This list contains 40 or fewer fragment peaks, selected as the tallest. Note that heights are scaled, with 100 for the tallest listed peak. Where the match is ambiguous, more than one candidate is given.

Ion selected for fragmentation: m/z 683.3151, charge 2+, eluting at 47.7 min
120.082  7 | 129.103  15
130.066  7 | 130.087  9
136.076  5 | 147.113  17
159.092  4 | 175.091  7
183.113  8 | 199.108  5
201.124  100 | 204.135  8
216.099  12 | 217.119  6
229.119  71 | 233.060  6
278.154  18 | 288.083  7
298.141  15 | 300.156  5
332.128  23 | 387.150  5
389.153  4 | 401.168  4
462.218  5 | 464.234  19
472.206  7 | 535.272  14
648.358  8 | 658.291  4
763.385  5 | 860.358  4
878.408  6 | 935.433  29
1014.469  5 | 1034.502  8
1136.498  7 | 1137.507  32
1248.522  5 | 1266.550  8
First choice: VECVGDDIAWMK
Est. probability: 99%
Modifications: none; Molecular formula: C59H92N14O19S2; Calculated monoisotopic mass: 1364.6105 Da; Precursor error: +3.8 ppm; Intensity explained: 78%; Organism: Homo sapiens
What each peak is:
- y1-H2O, 129.103
- y1-NH3, 130.087
- y1, 147.113
- W immonium, 159.092
- a2, 201.124
- b2, 229.119
- EC internal, 233.060
- y2, 278.154
- GDD internal, 288.083
- DIA internal, 300.156
- b3, 332.128
- VGDD internal, 387.150
- ECVG internal, 389.153
- GDDI internal, 401.168
- y3, 464.234
- y4, 535.272
- y5, 648.358
- y6, 763.385
- y7, 878.408
- y8, 935.433
- y9, 1034.502
- y10, 1137.507
- y11, 1266.550

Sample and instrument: Material from Homo sapiens was analysed. enzyme=trypsin. Instrument and fragmentation method: Q Exactive, HCD.